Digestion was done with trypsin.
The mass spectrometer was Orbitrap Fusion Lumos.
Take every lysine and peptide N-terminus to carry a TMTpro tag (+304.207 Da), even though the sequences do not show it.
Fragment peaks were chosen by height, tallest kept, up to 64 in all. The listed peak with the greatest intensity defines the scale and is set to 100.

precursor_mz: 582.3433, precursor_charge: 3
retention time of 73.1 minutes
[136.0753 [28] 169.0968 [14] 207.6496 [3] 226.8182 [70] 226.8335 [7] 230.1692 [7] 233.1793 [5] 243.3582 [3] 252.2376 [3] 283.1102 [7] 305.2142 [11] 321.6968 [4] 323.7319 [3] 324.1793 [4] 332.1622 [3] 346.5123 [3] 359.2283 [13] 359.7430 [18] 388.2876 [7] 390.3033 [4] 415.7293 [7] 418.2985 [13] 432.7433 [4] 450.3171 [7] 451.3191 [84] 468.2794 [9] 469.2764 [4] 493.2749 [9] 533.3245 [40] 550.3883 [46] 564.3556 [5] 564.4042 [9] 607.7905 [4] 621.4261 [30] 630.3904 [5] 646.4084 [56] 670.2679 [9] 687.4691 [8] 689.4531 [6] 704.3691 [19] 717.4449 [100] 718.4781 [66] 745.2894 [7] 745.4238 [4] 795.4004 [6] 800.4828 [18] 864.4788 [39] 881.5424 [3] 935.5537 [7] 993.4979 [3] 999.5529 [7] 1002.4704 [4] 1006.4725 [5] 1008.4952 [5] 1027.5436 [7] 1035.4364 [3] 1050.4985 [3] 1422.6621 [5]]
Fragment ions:
451.3191,y1 +K
550.3883,y2 +V
621.4261,y3 +A
718.4781,y4 +P
359.7430,y4^2
881.5424,y5 +Y
418.2985,b1 +I
533.3245,b2 +D
646.4084,b3 +L
717.4449,b4 +A
864.4788,b5 +M[Oxidation]
1027.5436,b6 +Y
800.4828,b5-CH4SO
390.3033,a1
689.4531,a4
999.5529,a6
169.0968,int. PA
332.1622,int. LAM[Oxidation]
136.0753,imm(Y)
305.2142,cleaved tag
Putative peptide: IDLAM[Oxidation]YPAVK
Est. probability: 0.99
Other possibilities: none
PTMs: oxidation on M5
Chemical formula: C68[13C]14H135N13[15N]4O21S
Calculated monoisotopic mass: 1744.0090 Da
Mass error: -0.5 ppm
Bond coverage: 9 of 9
Observed mass: 1744.008 Da